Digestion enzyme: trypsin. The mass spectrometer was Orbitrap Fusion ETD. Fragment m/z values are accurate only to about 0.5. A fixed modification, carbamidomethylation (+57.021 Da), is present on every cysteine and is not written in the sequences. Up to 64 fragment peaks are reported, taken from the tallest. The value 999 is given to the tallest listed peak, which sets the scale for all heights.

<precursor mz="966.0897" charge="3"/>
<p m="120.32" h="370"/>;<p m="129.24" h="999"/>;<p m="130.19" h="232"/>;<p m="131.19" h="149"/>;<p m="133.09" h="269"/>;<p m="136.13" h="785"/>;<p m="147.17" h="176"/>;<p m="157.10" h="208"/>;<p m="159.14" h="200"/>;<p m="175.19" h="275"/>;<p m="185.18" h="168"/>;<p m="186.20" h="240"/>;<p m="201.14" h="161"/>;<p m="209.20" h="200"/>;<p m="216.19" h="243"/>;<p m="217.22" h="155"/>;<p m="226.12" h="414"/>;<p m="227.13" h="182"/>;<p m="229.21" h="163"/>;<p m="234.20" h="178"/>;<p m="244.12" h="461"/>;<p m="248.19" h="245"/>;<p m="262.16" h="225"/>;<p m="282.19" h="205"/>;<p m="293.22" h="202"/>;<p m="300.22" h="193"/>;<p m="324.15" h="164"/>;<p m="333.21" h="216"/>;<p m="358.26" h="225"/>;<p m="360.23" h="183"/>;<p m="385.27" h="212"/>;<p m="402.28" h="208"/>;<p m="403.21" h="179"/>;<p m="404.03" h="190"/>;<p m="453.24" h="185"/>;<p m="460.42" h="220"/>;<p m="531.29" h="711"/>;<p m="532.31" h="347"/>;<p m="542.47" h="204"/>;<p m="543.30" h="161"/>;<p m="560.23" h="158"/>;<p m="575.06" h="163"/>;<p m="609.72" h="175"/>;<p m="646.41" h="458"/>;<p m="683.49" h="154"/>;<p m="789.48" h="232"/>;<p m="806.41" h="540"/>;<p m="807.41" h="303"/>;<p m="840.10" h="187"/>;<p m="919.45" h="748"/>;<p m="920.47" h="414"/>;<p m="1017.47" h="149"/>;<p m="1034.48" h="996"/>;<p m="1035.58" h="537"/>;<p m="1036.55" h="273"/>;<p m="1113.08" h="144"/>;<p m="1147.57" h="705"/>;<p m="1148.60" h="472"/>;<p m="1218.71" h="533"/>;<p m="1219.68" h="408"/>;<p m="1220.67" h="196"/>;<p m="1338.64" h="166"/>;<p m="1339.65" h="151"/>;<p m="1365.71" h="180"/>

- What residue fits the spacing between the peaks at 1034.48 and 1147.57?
  Difference 113.09, in line with leucine or isoleucine (L/I) (residue mass 113.08).

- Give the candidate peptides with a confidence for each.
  {"DKNTTCSCYESANFAIDLCDERVK": "99%"}

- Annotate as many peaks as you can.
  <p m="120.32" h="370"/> unknown;<p m="129.24" h="999"/> unknown;<p m="130.19" h="232"/> unknown;<p m="131.19" h="149"/> unknown;<p m="133.09" h="269"/> unknown;<p m="136.13" h="785"/> imm. Y;<p m="147.17" h="176"/> y1;<p m="157.10" h="208"/> unknown;<p m="159.14" h="200"/> unknown;<p m="175.19" h="275"/> unknown;<p m="185.18" h="168"/> unknown;<p m="186.20" h="240"/> unknown;<p m="201.14" h="161"/> unknown;<p m="209.20" h="200"/> unknown;<p m="216.19" h="243"/> a2;<p m="217.22" h="155"/> unknown;<p m="226.12" h="414"/> b2-H2O;<p m="227.13" h="182"/> unknown;<p m="229.21" h="163"/> y2-NH3;<p m="234.20" h="178"/> unknown;<p m="244.12" h="461"/> b2;<p m="248.19" h="245"/> unknown;<p m="262.16" h="225"/> unknown;<p m="282.19" h="205"/> unknown;<p m="293.22" h="202"/> unknown;<p m="300.22" h="193"/> unknown;<p m="324.15" h="164"/> unknown;<p m="333.21" h="216"/> unknown;<p m="358.26" h="225"/> b3;<p m="360.23" h="183"/> unknown;<p m="385.27" h="212"/> y3-NH3;<p m="402.28" h="208"/> y3;<p m="403.21" h="179"/> unknown;<p m="404.03" h="190"/> b7(2+) or y6(2+);<p m="453.24" h="185"/> unknown;<p m="460.42" h="220"/> y7(2+);<p m="531.29" h="711"/> y4;<p m="532.31" h="347"/> unknown;<p m="542.47" h="204"/> unknown;<p m="543.30" h="161"/> unknown;<p m="560.23" h="158"/> b5;<p m="575.06" h="163"/> unknown;<p m="609.72" h="175"/> unknown;<p m="646.41" h="458"/> y5;<p m="683.49" h="154"/> y11(2+);<p m="789.48" h="232"/> unknown;<p m="806.41" h="540"/> y6;<p m="807.41" h="303"/> unknown;<p m="840.10" h="187"/> b14(2+);<p m="919.45" h="748"/> y7;<p m="920.47" h="414"/> y7+i;<p m="1017.47" h="149"/> y8-NH3;<p m="1034.48" h="996"/> y8;<p m="1035.58" h="537"/> y8+i;<p m="1036.55" h="273"/> unknown;<p m="1113.08" h="144"/> unknown;<p m="1147.57" h="705"/> y9;<p m="1148.60" h="472"/> y9+i;<p m="1218.71" h="533"/> y10;<p m="1219.68" h="408"/> unknown;<p m="1220.67" h="196"/> unknown;<p m="1338.64" h="166"/> unknown;<p m="1339.65" h="151"/> unknown;<p m="1365.71" h="180"/> y11

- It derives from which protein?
  Uncharacterized protein (NU08_0039, A0A444W4F6, Flavobacterium anhuiense), residues 135 to 158; the same sequence is also encoded elsewhere (other genes: 1).

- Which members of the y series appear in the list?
  y1, y3, y4, y5, y6, y7, y8, y9, y10 and y11.

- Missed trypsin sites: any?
  2 altogether: after K2 and R22.